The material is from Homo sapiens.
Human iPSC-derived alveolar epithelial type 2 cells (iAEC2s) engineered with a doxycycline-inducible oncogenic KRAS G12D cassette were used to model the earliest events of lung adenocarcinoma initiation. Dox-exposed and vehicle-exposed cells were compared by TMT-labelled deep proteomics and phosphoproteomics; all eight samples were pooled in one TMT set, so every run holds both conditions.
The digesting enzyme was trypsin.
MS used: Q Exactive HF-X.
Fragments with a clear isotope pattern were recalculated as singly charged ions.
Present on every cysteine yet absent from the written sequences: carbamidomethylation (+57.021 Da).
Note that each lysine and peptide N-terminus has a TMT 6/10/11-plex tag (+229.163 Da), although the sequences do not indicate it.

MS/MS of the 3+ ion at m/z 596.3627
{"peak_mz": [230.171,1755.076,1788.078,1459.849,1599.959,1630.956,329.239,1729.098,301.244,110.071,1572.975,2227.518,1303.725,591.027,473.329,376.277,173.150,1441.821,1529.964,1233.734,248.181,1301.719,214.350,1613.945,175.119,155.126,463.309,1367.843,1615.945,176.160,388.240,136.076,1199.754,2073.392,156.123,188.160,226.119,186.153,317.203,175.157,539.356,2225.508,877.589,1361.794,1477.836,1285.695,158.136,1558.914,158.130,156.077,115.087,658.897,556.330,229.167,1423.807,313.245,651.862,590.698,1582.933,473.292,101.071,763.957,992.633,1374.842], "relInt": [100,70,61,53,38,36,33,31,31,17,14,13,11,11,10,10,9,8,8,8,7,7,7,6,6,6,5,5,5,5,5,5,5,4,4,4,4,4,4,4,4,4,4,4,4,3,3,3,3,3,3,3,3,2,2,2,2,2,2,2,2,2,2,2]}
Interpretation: VPQNQNGKSK (very likely, 90%)
Molecular formula: C69[13C]12H138N19[15N]3O22
Backbone bonds with an ion: 6 of 9
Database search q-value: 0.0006
Source protein: Nucleolin (NCL, P19338)
Location: 514-523
Marked peaks: 101.07 [Imm-Q] | 230.17 [whole tag] | 301.24 [a1] | 329.24 [b1] | 376.28 [y1] | 463.31 [y2] | 877.59 [y4] | 1233.73 [y7] | 1361.79 [y8] | 1441.82 [y9-NH3]